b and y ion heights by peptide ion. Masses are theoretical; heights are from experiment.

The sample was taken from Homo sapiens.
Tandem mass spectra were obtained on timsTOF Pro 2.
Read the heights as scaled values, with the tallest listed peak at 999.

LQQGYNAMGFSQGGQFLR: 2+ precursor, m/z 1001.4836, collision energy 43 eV
370.208 999 b_3
427.230 516 b_4
435.271 697 y_3
590.293 631 b_5
620.352 620 y_5
677.373 478 y_6
775.373 736 b_7
805.432 697 y_7
892.464 176 y_8
906.414 818 b_8
1039.532 412 y_9
1096.553 527 y_10
1227.594 516 y_11
1412.674 472 y_13

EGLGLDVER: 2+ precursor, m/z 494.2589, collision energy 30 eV
300.155 110 b_3
304.162 81 y_2
357.177 103 b_4
403.230 189 y_3
470.261 69 b_5
518.257 488 y_4
631.341 378 y_5
688.362 999 y_6
801.446 230 y_7
858.468 82 y_8

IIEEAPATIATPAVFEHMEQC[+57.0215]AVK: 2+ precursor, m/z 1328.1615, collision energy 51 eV
605.308 999 y_5
724.388 426 b_7
734.350 889 y_6
825.435 903 b_8
1009.556 433 b_10
1110.604 632 b_11
1131.492 514 y_9

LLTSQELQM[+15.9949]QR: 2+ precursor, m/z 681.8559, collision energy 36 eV
303.178 301 y_2
328.223 588 b_3
450.213 731 y_3
543.314 320 b_5
578.271 841 y_4
691.356 683 y_5
785.440 373 b_7
820.398 999 y_6
948.457 349 y_7
1035.489 602 y_8
1136.536 325 y_9
1249.620 277 y_10

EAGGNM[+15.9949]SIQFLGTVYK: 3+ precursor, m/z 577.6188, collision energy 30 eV
310.176 384 y_2
429.173 204 b_5
567.314 398 y_5
576.208 560 b_6
663.240 999 b_7
680.398 985 y_6
827.466 391 y_7
904.383 560 b_9
955.525 477 y_8
1051.451 232 b_10
1155.641 349 y_10

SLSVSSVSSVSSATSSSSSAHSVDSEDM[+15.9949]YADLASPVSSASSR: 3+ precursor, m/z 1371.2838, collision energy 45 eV
420.220 604 y_4
594.284 604 y_6
660.356 470 b_7
747.388 662 b_8
790.405 518 y_8
877.437 460 y_9
1373.591 881 y_27++
1468.633 999 b_30++